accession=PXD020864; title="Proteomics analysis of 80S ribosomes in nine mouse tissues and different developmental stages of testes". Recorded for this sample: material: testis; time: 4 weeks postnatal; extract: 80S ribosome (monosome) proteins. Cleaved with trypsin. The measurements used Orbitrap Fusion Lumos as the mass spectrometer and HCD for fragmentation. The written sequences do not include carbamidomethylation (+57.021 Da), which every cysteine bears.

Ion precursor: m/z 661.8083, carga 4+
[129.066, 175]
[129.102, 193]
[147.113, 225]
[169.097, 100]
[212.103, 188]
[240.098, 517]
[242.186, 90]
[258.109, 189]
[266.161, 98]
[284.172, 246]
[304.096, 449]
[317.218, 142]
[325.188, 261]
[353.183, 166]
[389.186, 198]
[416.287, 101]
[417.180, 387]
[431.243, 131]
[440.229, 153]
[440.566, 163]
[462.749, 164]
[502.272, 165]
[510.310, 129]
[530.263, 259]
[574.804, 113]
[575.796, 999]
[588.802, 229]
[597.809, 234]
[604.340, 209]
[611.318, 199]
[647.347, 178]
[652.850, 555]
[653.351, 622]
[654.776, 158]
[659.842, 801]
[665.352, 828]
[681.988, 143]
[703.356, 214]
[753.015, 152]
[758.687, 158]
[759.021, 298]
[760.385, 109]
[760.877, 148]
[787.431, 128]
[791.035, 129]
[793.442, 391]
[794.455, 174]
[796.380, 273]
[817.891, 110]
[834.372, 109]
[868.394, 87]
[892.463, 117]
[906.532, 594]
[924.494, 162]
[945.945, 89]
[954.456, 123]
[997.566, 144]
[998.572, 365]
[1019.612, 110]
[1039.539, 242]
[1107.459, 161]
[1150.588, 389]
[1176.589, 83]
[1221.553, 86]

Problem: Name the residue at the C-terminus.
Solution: It is lysine (K).

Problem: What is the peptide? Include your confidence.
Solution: EQLTEHNGTDNSPAPEHNQEVGLK (confidence 99%)

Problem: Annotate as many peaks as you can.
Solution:
129.102	y1-18
147.113	y1
240.098	b2-18
242.186	y2-18
258.109	b2
317.218	y3
353.183	b3-18
416.287	y4
440.229	y12^3
440.566	y12^3+i
462.749	y8^2
575.796	y10^2
611.318	y11^2
654.776	b12-18^2
659.842	y12^2
681.988	y19^3
703.356	y13^2
758.687	y21^3
759.021	y21^3+i
760.385	y14^2
787.431	y7
796.380	y22^3
817.891	y15^2
834.372	b7-18
924.494	y8
1150.588	y10